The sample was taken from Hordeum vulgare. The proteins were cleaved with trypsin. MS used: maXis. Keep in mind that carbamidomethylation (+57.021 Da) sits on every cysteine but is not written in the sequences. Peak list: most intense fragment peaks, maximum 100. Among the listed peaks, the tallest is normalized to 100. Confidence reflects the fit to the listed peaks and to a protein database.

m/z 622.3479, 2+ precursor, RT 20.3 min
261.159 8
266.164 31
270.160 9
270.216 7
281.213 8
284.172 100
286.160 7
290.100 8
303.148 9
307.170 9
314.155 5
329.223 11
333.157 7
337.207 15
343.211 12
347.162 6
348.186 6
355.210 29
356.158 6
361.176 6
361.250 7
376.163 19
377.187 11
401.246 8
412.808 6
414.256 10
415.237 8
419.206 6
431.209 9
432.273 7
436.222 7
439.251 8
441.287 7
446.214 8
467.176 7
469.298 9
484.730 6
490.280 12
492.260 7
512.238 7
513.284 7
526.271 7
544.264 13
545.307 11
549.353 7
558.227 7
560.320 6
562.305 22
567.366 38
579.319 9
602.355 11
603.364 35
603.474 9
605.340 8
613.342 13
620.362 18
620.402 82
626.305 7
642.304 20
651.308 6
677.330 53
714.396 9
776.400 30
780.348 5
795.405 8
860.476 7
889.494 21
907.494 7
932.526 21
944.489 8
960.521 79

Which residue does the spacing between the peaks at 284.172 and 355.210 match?
It works out to 71.038, which fits alanine (A) (residue mass 71.037).

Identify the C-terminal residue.
K, lysine.

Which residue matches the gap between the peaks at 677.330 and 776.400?
The match is valine (V): gap 99.070, residue mass 99.068.

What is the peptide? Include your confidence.
* RYLEDVLAHK (99%)

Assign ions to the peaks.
{"266.164": "y2-H2O+", "284.172": "y2+", "303.148": "b2-NH3+", "355.210": "y3+", "562.305": "b4+", "567.366": "y5+", "613.342": "p-H2O++", "677.330": "b5+", "776.400": "b6+", "889.494": "b7+", "907.494": "y8-NH3+", "932.526": "a8+", "960.521": "b8+"}

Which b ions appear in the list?
b4, b5, b6, b7 and b8.